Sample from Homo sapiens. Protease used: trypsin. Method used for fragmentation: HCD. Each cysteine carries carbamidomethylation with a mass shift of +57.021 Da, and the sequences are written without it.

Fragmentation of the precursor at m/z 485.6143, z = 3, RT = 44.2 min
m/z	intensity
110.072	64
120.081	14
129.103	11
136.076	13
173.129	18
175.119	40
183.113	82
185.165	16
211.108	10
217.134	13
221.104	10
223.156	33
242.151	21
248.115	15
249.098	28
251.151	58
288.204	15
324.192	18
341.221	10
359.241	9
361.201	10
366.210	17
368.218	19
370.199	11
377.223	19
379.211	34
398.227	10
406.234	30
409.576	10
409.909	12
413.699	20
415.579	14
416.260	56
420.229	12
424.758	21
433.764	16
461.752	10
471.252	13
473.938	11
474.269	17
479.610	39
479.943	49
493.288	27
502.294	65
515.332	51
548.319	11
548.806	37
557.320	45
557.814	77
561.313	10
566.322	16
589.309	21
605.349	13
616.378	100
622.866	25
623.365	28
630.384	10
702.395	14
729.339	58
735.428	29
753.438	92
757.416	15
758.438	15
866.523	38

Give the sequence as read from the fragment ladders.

Given a precursor m/z of 485.6143 and a charge of 3+, the neutral mass equals 1453.821 Da.

y series, reading in from the C-terminus, initial value water plus a proton (19.018):
y1 175.119: +156.101 = R
y2 288.204: +113.085 = L/I
y3 416.260: +128.056 = Q
y4 515.332: +99.072 = V
y5 616.378: +101.046 = T
y6 753.438: +137.060 = H
y7 866.523: +113.085 = L/I
Gap between the last y ion and the whole peptide (MH+): 588.31 = a gap, left open

b ladder, read from the N-terminal end, beginning with a proton (1.007):
b? 211.108: +210.101 = a gap, left open
b? 324.192: +113.084 = L/I
b? 589.309: +265.117 = a gap (could be H + Q, in either order)
b? 702.395: +113.086 = L/I

These steps get as far as <210.101>L<265.117>LHTVQLR, leaving the gaps open. Mass does not tell L from I, so L stands for either.

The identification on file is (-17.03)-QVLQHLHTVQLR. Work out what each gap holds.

- (-17.03)-QV: calculated 210.100, observed 210.101
- QH: calculated 265.117, observed 265.117
The whole peptide comes to 1453.815 Da, against 1453.821 measured.

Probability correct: 0.99
Fragment ions:
  110.072 immonium H
  175.119 y1
  183.113 a2
  211.108 b2
  223.156 int HL-28
  242.151 int LQ
  251.151 int HL
  288.204 y2
  324.192 b3
  341.221 int VLQ
  368.218 y6-18^2
  377.223 y6^2
  379.211 int LQH
  415.579 y10^3
  416.260 y3
  420.229 b7^2
  424.758 y7-18^2
  433.764 y7^2
  461.752 b8-18^2
  479.610 precursor-18^3
  479.943 precursor-17^3
  493.288 y8-18^2
  502.294 y8^2
  515.332 y4
  557.320 y9-18^2
  557.814 y9-17^2
  561.313 a5
  566.322 y9^2
  589.309 b5
  616.378 y5
  622.866 y10^2
  623.365 y10^2 M+1
  702.395 b6
  735.428 y6-18
  753.438 y6
  866.523 y7